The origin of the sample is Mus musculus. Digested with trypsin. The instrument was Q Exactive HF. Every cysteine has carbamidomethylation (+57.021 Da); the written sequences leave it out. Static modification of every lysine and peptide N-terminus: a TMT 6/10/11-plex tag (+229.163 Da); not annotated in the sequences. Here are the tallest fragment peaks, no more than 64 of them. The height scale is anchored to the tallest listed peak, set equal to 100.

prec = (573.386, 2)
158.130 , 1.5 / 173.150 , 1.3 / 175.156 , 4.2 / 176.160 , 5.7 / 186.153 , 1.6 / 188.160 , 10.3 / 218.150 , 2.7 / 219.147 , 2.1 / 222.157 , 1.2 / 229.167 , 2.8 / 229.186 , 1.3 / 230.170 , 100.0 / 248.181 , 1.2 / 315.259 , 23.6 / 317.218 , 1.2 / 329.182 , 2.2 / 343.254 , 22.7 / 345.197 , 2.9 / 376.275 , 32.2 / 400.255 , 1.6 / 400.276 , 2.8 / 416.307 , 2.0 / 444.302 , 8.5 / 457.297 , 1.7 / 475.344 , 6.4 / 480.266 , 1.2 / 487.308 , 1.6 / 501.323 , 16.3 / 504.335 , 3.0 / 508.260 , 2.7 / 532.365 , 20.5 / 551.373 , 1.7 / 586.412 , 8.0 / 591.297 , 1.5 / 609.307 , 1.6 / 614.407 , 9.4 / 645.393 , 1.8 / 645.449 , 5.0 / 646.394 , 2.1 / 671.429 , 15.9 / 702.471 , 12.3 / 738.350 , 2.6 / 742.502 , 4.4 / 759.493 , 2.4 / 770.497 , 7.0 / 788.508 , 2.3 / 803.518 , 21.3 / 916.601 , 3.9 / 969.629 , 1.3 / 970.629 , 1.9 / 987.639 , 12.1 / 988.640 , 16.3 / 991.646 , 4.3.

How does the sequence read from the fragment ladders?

Since the precursor at m/z 573.386 has charge 2+, its neutral mass is 1144.757 Da.

The y series is read from the C-terminus and starts from water plus a proton (19.018):
y1 376.275: +357.257 = K(+229.16)
y2 475.344: +99.069 = V
y3 532.365: +57.021 = G
y4 645.449: +113.084 = L/I
y5 702.471: +57.022 = G
y6 803.518: +101.047 = T
From: last y ion; to: whole peptide (MH+); difference: 342.25 = L/I with the terminal +229.16

b series, read from the N-terminus, starting from a proton (1.007):
b1 343.254: +342.247 = L/I with the terminal +229.16
b2 444.302: +101.048 = T
b3 501.323: +57.021 = G
b4 614.407: +113.084 = L/I
b5 671.429: +57.022 = G
b6 770.497: +99.068 = V
From the last b ion to the whole peptide (MH+, less water): 357.26 = K(+229.16)

This spectrum was matched to ITGLGVK, which has a computed mass of 1144.759 Da. The masses do not tell L from I, so that choice is not read from the ladders.

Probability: 0.99
Annotated peaks:
tag ion	230.170
y1	376.275
a1	315.259
b1	343.254
y6	803.518
y3	532.365
b3	501.323
b5	671.429
y5	702.471
b4	614.407
b2	444.302
a4	586.412
b6	770.497
y2	475.344
y4	645.449
a6	742.502
TGLG internal	329.182
a2	416.307